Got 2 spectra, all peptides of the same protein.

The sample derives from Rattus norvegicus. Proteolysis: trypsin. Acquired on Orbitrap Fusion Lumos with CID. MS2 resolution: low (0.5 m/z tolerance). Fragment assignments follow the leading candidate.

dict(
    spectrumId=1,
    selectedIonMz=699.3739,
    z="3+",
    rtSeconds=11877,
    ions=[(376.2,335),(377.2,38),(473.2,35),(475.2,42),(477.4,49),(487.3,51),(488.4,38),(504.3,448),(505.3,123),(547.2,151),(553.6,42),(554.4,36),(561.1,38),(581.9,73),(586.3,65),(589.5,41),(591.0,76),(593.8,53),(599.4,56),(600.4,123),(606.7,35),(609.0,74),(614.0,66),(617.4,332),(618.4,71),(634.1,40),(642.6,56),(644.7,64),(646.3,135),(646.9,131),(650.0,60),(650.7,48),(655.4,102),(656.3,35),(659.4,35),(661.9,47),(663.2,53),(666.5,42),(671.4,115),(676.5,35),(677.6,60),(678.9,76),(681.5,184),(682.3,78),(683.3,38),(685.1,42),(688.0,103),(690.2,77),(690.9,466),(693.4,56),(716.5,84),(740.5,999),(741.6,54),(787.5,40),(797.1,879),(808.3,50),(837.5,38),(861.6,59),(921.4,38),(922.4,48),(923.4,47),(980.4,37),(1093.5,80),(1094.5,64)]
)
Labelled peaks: b(12)²⁺ = 740.5, b(13)²⁺ = 797.1, b(11)²⁺ = 690.9, y(2) = 504.3, y(1) = 376.2, y(3) = 617.4, b(8)²⁺ = 547.2, b(10)-H2O²⁺ = 646.3, y(3)-NH3 = 600.4, y(2) iso1 = 505.3, b(10)²⁺ = 655.4, y(4) = 716.5, b(8) = 1093.5, y(3) iso1 = 618.4, b(8) iso1 = 1094.5, y(3)-H2O = 599.4, y(2)-NH3 = 487.3, b(5) = 808.3, y(5) = 787.5, y(1) iso1 = 377.2, b(7) = 980.4
Match: (+229.16)-C(+57.02)GDFVGDISEAVIQK(+229.16) (0.99)

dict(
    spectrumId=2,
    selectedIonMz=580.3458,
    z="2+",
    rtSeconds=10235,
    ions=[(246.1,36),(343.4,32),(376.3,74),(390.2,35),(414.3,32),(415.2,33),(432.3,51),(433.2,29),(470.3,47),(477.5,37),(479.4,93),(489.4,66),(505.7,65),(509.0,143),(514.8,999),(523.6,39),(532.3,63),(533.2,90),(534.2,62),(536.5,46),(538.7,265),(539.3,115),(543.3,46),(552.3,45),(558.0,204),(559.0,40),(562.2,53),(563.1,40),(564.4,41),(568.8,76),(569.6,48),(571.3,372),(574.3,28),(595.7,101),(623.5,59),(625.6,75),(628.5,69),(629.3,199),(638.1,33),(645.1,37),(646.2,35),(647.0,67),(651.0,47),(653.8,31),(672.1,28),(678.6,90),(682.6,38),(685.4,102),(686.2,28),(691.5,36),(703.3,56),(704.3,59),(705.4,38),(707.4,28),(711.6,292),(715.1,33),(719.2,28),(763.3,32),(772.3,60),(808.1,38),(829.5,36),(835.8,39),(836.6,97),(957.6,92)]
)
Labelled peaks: p-H2O²⁺ = 571.3, b(5) = 685.4, b(8) = 957.6, b(4) = 628.5, y(6) = 532.3, b(7) = 829.5, b(2) = 414.3, b(5) iso1 = 686.2
Match: (+229.16)-LATLGGSQAL (0.99)

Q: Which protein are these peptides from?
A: Guanine deaminase (Gda, Q9WTT6).

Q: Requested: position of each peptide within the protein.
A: LATLGGSQAL (371-380), CGDFVGDISEAVIQK (413-427).

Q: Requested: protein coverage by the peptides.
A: Sequence coverage: 25/454 residues, 6%.